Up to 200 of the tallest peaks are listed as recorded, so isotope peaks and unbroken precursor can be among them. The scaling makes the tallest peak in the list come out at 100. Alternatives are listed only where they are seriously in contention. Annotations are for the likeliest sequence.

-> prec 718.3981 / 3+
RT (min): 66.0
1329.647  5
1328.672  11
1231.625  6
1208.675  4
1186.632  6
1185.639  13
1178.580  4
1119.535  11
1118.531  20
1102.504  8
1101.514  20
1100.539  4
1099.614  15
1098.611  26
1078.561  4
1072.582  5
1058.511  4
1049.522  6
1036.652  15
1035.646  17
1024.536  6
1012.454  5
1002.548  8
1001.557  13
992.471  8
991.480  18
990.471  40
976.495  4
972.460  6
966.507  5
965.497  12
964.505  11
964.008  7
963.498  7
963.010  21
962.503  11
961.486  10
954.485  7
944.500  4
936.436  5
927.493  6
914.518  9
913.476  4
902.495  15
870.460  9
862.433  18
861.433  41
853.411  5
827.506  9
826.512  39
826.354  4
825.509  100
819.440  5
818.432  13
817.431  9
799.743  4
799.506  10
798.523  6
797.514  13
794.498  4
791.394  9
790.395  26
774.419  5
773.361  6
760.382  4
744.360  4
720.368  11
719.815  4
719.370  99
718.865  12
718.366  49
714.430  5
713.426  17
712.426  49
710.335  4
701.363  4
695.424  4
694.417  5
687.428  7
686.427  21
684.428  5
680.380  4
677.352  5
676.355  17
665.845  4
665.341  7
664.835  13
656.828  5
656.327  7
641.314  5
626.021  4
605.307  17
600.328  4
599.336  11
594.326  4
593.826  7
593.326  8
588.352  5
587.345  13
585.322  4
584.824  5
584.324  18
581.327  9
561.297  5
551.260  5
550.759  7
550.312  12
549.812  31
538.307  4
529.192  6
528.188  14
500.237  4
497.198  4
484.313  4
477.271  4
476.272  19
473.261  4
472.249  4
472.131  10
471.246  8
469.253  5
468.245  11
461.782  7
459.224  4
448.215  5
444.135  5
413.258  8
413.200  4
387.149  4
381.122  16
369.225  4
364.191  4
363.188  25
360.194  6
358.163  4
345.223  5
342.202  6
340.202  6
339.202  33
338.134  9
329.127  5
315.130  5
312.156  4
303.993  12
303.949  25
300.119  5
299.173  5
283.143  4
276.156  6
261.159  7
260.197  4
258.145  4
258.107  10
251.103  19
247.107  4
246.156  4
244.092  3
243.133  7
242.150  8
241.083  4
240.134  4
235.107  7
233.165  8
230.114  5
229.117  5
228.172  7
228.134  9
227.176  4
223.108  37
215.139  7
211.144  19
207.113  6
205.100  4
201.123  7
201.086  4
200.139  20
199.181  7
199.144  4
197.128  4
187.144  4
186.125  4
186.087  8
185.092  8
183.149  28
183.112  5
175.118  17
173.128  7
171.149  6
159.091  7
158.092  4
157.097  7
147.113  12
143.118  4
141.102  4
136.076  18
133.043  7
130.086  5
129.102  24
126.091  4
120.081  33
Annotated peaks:
- y1-H2O, 129.102
- y1-NH3, 130.086
- y1, 147.113
- y2-H2O, 258.145
- y2, 276.156
- EAN internal, 315.130
- PLQ internal, 339.202
- PLQ internal iso1, 340.202
- LDI internal, 342.202
- ELD internal, 358.163
- y3, 363.188
- y3 iso1, 364.191
- b7++, 413.258
- b8++, 461.782
- PLQE internal, 468.245
- PLQE internal iso1, 469.253
- LELD internal, 471.246
- LELD internal iso1, 472.249
- y4, 476.272
- y4 iso1, 477.271
- b4, 484.313
- y10-H2O++, 550.759
- y10-H2O++ iso1, 551.260
- b5-H2O, 581.327
- b5, 599.336
- y12-NH3++, 656.327
- y12-NH3++ iso1, 656.828
- y12++, 664.835
- y12++ iso1, 665.341
- y12++ iso2, 665.845
- y6, 676.355
- y6 iso1, 677.352
- a6, 684.428
- b6-H2O, 694.417
- b6, 712.426
- b6 iso1, 713.426
- b6 iso2, 714.430
- y7-NH3, 773.361
- y7, 790.395
- y7 iso1, 791.394
- a7, 797.514
- a7 iso1, 798.523
- b7, 825.509
- b7 iso1, 826.512
- y8, 861.433
- y8 iso1, 862.433
- y9-H2O, 972.460
- y9, 990.471
- y9 iso1, 991.480
- b9, 1035.646
- b9 iso1, 1036.652
- y10-NH3, 1101.514
- y10, 1118.531
- y10 iso1, 1119.535
- y11, 1231.625
- y12, 1328.672
Matches:
1) KLELDILPLQEANAELSEK: 99%
Modifications: none | Molecular formula: C95H161N23O33 | Calculated monoisotopic mass: 2152.1627 Da | Mass error: +4.5 ppm | Intensity explained: 38% | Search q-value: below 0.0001 | Protein's organism: Homo sapiens | Neutral mass: 2152.172 Da

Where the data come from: Organism: Homo sapiens. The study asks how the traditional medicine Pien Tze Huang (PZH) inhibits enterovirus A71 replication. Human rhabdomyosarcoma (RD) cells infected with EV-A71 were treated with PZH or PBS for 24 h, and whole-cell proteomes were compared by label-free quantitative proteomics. Sample details: strain: RD cell line; EV-A71 strain H; material: cells; medium: DMEM with 2% FBS; treatment: EV-A71 infection + vehicle (PBS); dose: MOI 0.01; time: 24 h. The digestion used trypsin. The fragmentation method was HCD, and the measurements were made on Q Exactive HF.